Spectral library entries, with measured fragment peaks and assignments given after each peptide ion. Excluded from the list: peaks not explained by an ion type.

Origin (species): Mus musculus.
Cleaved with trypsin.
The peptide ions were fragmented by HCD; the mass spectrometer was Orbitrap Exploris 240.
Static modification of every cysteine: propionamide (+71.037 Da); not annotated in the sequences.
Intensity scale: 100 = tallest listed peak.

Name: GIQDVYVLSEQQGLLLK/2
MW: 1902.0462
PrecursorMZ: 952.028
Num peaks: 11
171.114 28 b2
260.197 33 y2
343.163 27 int QDV
373.282 23 y3
414.198 67 b4
513.267 45 b5
543.387 27 y5
1015.577 81 y9
1128.657 100 y10
1227.737 57 y11
1390.809 91 y12
Certainty: 0.99